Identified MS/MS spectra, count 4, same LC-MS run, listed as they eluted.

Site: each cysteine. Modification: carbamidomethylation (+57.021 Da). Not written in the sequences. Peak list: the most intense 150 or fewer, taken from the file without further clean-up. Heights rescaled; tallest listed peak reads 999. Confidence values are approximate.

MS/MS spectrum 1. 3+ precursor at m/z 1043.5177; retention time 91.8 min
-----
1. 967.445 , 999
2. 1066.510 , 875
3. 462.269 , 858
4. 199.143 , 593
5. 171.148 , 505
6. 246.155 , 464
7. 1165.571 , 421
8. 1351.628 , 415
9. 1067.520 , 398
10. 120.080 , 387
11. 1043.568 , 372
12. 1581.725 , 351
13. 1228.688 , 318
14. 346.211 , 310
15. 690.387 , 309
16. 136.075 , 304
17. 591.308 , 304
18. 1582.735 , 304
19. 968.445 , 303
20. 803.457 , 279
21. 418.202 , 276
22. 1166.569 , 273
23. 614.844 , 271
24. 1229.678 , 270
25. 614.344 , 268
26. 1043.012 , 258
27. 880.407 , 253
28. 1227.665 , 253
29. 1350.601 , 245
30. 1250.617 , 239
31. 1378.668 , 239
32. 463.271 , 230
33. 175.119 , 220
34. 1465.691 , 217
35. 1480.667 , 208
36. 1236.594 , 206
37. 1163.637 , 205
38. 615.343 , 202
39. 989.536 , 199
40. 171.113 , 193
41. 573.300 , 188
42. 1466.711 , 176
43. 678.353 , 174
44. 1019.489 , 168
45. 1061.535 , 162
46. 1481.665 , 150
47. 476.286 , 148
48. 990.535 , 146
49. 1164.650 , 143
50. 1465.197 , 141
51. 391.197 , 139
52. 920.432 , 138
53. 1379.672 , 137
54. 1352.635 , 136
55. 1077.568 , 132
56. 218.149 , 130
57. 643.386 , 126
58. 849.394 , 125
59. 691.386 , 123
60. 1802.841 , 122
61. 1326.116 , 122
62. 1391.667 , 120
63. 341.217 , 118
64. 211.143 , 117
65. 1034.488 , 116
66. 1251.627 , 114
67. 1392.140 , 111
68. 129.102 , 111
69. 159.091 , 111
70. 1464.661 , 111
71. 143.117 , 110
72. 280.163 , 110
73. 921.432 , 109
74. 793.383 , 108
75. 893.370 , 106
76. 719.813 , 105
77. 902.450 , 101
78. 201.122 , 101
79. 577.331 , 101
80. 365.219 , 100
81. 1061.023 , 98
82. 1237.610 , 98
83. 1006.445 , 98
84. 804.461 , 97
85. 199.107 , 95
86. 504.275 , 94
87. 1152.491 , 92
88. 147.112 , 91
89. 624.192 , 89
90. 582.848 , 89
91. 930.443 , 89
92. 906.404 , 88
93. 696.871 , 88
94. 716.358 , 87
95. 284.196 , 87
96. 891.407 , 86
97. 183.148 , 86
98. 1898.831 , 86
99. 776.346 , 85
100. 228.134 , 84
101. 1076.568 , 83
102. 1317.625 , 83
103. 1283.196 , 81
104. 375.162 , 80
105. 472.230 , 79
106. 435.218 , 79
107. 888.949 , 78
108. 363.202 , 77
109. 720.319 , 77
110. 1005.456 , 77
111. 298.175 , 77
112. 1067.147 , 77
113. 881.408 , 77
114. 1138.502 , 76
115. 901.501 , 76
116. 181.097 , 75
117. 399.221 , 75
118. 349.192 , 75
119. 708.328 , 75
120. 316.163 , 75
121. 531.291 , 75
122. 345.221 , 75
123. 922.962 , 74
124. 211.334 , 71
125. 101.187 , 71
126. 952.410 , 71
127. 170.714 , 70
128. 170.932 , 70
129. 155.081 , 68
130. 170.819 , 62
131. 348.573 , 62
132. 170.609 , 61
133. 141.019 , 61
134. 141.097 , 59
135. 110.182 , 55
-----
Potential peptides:
#1 VVFMDDDAIKSEPTLSGASSSWIVEPFAK at M+2, probability 0.99
What each peak is: 147.11 y1, 218.15 y2, 365.22 y3, 462.27 y4, 591.31 y5, 690.39 y6, 803.46 y7, 989.54 y8, 1076.57 y9, 1250.62 y11, 1378.67 y13, 888.95 y17(2+), 1061.02 y20(2+), 199.14 b2, 346.21 b3, 893.37 b8, 1006.45 b9, 1350.60 b12, 129.10 y1-18, 201.12 y2-17, 573.30 y5-18, 930.44 b18-17(2+), 171.15 a2, 316.16 PFA internal, 399.22 PTLS internal, 120.08 immonium F, 159.09 immonium W, 463.27 y4+i, 691.39 y6+i, 804.46 y7+i, 990.54 y8+i, 1077.57 y9+i, 1251.63 y11+i, 1379.67 y13+i

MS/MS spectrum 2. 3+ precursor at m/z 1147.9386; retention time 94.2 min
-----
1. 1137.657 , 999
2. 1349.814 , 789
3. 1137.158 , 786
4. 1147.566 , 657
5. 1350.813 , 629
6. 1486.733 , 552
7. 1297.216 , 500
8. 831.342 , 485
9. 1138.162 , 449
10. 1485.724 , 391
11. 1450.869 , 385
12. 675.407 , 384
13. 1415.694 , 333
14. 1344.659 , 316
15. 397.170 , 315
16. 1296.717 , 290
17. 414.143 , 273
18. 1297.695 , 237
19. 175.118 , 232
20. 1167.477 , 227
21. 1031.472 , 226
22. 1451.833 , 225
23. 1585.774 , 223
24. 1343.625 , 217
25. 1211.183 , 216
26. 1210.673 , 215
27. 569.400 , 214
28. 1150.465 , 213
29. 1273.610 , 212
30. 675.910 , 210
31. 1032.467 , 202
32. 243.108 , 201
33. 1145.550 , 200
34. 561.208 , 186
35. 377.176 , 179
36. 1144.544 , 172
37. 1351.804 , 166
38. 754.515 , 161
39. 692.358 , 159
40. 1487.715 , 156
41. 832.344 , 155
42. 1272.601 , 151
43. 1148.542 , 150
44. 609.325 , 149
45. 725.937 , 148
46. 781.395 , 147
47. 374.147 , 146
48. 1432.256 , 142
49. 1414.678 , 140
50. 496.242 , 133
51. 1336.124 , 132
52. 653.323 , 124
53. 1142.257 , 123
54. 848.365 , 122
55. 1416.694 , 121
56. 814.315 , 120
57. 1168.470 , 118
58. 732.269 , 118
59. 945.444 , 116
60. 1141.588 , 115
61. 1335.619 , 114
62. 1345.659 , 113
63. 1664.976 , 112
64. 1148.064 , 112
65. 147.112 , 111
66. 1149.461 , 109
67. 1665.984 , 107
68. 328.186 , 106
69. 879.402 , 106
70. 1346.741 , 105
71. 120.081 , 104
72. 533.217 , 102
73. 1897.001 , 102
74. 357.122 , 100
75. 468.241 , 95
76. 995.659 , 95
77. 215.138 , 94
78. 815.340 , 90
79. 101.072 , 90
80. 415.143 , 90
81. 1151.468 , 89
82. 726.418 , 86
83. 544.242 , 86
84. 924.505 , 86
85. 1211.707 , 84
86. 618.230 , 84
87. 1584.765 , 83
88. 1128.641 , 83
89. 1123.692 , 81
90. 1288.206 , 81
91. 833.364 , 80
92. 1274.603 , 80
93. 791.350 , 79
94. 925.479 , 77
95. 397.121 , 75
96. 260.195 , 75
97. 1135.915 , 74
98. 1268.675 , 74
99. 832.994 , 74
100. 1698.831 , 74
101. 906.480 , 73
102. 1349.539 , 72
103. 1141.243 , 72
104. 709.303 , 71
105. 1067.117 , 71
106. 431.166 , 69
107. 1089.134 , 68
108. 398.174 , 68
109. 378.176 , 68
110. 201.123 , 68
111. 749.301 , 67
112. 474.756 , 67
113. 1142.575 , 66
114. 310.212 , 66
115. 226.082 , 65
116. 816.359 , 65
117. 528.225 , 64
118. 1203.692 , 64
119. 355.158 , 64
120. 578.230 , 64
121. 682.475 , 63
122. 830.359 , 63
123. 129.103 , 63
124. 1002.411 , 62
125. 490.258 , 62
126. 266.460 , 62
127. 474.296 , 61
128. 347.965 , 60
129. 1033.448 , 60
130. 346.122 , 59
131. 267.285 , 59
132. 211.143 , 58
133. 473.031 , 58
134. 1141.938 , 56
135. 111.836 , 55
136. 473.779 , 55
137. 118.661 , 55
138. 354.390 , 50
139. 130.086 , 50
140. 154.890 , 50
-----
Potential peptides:
#1 QNMGFGNVGDFPPSDVLTLTPEQLQGKPVLLK at M+2, probability 0.99
What each peak is: 147.11 y1, 260.20 y2, 569.40 y5, 754.52 y7, 995.66 y9, 1123.69 y10, 1349.81 y12, 675.41 y12(2+), 1450.87 y13, 725.94 y13(2+), 1664.98 y15, 832.99 y15(2+), 1137.16 y21(2+), 1210.67 y22(2+), 1296.72 y24(2+), 243.11 b2, 374.15 b3, 431.17 b4, 578.23 b5, 749.30 b7, 848.37 b8, 1167.48 b11, 129.10 y1-18, 130.09 y1-17, 1128.64 y21-17(2+), 1288.21 y24-17(2+), 226.08 b2-17, 357.12 b3-17, 414.14 b4-17, 561.21 b5-17, 618.23 b6-17, 732.27 b7-17, 830.36 b8-18, 831.34 b8-17, 1002.41 b10-18, 1150.47 b11-17, 101.07 a1, 1141.24 prec-18(3+), 215.14 LT internal, 310.21 PVL internal, 328.19 DVL internal, 355.16 PEQ internal, 397.17 PPSD internal, 468.24 PEQL internal, 609.33 PPSDVL internal, 653.32 PEQLQG internal, 120.08 immonium F, 398.17 PPSD internal+i, 415.14 b4-17+i, 675.91 y12(2+)+i, 832.34 b8-17+i, 1137.66 y21(2+)+i, 1138.16 y21(2+)+2i, 1151.47 b11-17+i, 1168.47 b11+i, 1211.18 y22(2+)+i, 1297.22 y24(2+)+i, 1350.81 y12+i, 1665.98 y15+i

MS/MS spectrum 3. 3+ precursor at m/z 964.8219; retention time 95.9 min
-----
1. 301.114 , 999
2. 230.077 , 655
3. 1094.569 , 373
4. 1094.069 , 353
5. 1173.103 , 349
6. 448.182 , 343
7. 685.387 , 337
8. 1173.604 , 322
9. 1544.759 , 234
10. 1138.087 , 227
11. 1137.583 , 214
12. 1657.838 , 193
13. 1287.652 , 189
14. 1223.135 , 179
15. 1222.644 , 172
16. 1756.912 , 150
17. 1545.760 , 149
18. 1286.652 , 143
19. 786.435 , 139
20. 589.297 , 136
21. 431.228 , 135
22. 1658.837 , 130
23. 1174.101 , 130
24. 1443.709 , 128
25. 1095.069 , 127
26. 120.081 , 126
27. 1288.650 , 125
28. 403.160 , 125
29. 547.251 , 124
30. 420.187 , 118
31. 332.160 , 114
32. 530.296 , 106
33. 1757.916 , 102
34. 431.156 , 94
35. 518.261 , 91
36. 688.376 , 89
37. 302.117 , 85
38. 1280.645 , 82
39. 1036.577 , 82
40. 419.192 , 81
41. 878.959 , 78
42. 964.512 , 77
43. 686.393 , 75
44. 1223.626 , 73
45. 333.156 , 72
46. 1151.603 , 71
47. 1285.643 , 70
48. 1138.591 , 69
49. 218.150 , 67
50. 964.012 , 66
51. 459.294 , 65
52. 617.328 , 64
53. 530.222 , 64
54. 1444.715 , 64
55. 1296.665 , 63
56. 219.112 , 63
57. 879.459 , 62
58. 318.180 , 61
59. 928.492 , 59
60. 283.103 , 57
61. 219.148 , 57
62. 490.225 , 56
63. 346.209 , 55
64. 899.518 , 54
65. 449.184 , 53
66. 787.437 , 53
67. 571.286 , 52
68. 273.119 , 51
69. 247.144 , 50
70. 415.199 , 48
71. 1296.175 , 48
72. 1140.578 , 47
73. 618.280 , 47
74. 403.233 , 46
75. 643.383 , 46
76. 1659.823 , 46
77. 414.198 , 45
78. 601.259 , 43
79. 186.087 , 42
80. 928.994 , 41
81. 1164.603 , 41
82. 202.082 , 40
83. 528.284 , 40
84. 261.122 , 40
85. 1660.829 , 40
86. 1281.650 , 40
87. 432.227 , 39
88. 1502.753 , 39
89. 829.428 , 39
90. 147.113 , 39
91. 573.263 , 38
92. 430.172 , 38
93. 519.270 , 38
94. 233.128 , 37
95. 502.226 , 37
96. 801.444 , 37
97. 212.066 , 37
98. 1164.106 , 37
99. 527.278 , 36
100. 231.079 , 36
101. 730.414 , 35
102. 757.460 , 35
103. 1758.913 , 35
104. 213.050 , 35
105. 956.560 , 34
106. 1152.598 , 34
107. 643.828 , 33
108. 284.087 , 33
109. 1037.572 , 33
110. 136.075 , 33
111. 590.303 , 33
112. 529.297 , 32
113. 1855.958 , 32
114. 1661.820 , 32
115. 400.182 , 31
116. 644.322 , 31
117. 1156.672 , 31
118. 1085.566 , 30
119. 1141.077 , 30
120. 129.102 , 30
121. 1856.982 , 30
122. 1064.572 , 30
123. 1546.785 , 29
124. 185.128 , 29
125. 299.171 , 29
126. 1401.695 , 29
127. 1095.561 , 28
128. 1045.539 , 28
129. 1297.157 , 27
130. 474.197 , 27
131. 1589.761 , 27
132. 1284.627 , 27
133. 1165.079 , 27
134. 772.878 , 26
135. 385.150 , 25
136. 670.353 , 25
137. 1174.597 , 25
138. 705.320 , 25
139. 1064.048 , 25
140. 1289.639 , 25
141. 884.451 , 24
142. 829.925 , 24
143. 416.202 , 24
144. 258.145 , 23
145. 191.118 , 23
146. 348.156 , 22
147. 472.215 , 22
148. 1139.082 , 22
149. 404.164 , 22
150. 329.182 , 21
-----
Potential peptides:
#1 DNAFVASPYAVVITYEDHLTPELQAK at M+1, probability 0.99
What each peak is: 147.11 y1, 218.15 y2, 346.21 y3, 459.29 y4, 685.39 y6, 786.44 y7, 899.52 y8, 1036.58 y9, 1151.60 y10, 1280.65 y11, 1443.71 y12, 1544.76 y13, 772.88 y13(2+), 1657.84 y14, 829.43 y14(2+), 1756.91 y15, 878.96 y15(2+), 928.49 y16(2+), 1045.54 y18(2+), 1094.07 y19(2+), 1137.58 y20(2+), 1173.10 y21(2+), 1222.64 y22(2+), 1296.18 y23(2+), 230.08 b2, 301.11 b3, 448.18 b4, 547.25 b5, 705.32 b7, 129.10 y1-18, 329.18 y3-17, 1164.11 y21-18(2+), 1287.65 y23-17(2+), 212.07 b2-18, 213.05 b2-17, 283.10 b3-18, 284.09 b3-17, 430.17 b4-18, 431.16 b4-17, 530.22 b5-17, 601.26 b6-17, 202.08 a2, 273.12 a3, 420.19 a4, 186.09 NA internal, 191.12 AF-28 internal, 219.11 AF internal, 219.15 FV-28 internal, 233.13 PY-28 internal, 247.14 FV internal, 258.15 VAS internal, 261.12 PY internal, 318.18 AFV internal, 332.16 PYA internal, 333.16 NAF internal, 348.16 SPY internal, 419.19 ASPY internal, 431.23 PYAV internal, 432.23 NAFV internal, 530.30 PYAVV internal, 643.38 PYAVVI internal, 120.08 immonium F, 136.08 immonium Y, 231.08 b2+i, 302.12 b3+i, 449.18 b4+i, 686.39 y6+i, 787.44 y7+i, 829.93 y14(2+)+i, 879.46 y15(2+)+i, 928.99 y16(2+)+i, 1037.57 y9+i, 1094.57 y19(2+)+i, 1095.07 y19(2+)+2i, 1138.09 y20(2+)+i, 1138.59 y20(2+)+2i, 1152.60 y10+i, 1164.60 y21-18(2+)+i, 1173.60 y21(2+)+i, 1174.10 y21(2+)+2i, 1174.60 y21(2+)+3i, 1223.14 y22(2+)+i, 1223.63 y22(2+)+2i, 1281.65 y11+i, 1444.72 y12+i, 1545.76 y13+i, 1658.84 y14+i, 1757.92 y15+i, 1758.91 y15+2i

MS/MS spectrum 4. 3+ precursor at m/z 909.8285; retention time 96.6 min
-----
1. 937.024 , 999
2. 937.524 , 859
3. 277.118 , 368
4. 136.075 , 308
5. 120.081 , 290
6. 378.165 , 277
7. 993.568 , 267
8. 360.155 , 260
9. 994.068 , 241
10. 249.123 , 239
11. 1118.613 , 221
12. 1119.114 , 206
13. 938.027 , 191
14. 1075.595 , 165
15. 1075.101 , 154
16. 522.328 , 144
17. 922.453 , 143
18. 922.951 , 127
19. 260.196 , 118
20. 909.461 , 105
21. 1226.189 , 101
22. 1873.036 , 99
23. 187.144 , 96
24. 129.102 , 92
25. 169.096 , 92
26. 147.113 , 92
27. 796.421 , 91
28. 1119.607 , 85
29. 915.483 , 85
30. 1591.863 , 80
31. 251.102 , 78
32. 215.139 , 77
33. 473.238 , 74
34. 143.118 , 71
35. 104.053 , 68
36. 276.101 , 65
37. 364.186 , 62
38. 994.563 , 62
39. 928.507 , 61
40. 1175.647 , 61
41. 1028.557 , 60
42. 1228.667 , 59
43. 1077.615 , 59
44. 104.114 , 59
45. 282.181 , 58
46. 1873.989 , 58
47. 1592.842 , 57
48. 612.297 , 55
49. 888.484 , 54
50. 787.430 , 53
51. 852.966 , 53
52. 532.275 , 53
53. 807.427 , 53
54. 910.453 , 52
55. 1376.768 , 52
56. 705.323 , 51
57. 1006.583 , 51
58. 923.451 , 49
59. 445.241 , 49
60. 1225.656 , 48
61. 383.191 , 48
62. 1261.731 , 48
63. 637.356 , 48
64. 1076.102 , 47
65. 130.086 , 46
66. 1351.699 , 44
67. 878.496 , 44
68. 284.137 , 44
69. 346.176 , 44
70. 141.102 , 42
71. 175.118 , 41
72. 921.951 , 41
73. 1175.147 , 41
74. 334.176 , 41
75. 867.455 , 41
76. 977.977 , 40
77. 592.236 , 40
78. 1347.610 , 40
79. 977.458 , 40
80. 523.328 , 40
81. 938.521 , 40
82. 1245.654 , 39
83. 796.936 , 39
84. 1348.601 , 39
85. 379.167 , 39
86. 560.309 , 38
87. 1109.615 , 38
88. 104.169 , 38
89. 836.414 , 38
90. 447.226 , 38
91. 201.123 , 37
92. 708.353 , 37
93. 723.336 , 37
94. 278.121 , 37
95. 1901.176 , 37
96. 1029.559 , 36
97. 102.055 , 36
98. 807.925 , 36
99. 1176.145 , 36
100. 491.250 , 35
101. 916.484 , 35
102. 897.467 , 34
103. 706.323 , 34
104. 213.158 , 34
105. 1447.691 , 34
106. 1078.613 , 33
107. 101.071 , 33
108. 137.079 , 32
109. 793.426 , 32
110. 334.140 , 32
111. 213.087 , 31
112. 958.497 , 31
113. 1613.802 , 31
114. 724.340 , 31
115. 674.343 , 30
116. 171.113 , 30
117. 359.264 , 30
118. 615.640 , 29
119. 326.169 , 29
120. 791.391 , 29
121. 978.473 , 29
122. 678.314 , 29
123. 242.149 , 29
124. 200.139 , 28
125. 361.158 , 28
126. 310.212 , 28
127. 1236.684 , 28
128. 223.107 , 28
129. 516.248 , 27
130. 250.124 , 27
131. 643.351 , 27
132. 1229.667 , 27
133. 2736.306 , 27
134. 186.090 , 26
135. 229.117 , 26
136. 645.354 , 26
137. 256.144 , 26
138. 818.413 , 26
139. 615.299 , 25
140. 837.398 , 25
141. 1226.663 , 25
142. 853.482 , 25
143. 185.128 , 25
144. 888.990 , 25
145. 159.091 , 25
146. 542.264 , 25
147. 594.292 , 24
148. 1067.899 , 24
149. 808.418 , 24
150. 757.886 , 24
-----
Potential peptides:
#1 FETLSYLPALSQDALAKQIDYVIK at M+1, probability 0.99
What each peak is: 147.11 y1, 260.20 y2, 359.26 y3, 522.33 y4, 637.36 y5, 878.50 y7, 1006.58 y8, 1077.62 y9, 1261.73 y11, 1376.77 y12, 1591.86 y14, 796.42 y14(2+), 852.97 y15(2+), 888.48 y16(2+), 1873.04 y17, 937.02 y17(2+), 993.57 y18(2+), 1075.10 y19(2+), 1118.61 y20(2+), 1175.15 y21(2+), 1225.66 y22(2+), 277.12 b2, 378.17 b3, 491.25 b4, 129.10 y1-18, 130.09 y1-17, 787.43 y14-18(2+), 928.51 y17-17(2+), 1109.62 y20-18(2+), 360.16 b3-18, 473.24 b4-18, 723.34 b6-18, 836.41 b7-18, 1447.69 b13-18, 249.12 a2, 141.10 PA-28 internal, 169.10 PA internal, 185.13 AL internal, 187.14 TL-28 internal, 200.14 AK internal, 201.12 LS internal, 213.16 VI internal, 215.14 TL internal, 223.11 SY-28 internal, 229.12 ID internal, 242.15 QI internal, 251.10 SY internal, 282.18 LPA internal, 346.18 LSY-18 internal, 364.19 LSY internal, 445.24 YLPA internal, 612.30 PALSQD internal, 101.07 immonium Q, 102.06 immonium E, 120.08 immonium F, 136.08 immonium Y, 137.08 immonium Y+i, 250.12 a2+i, 278.12 b2+i, 361.16 b3-18+i, 379.17 b3+i, 523.33 y4+i, 724.34 b6-18+i, 888.99 y16(2+)+i, 937.52 y17(2+)+i, 938.03 y17(2+)+2i, 938.52 y17(2+)+3i, 994.07 y18(2+)+i, 994.56 y18(2+)+2i, 1075.60 y19(2+)+i, 1076.10 y19(2+)+2i, 1078.61 y9+i, 1119.11 y20(2+)+i, 1119.61 y20(2+)+2i, 1175.65 y21(2+)+i, 1176.15 y21(2+)+2i

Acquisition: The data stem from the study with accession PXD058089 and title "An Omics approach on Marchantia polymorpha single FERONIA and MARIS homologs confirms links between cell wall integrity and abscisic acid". Derived from Marchantia polymorpha. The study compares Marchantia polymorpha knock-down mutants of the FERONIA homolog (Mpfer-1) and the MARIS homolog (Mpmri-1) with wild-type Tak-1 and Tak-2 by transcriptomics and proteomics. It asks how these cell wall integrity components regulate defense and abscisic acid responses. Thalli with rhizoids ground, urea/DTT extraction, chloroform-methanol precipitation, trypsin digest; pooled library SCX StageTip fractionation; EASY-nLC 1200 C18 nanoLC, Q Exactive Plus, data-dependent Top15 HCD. The sample: run type: fraction series; material: thallus with rhizoids; pooled conditions: Tak-1, Tak-2, Mpfer-1, Mpmri-1; extract: strong cation exchange fractionation; fraction: SCX fraction 7. The proteins had been digested by trypsin. How were the spectra acquired? On Q Exactive Plus, using HCD.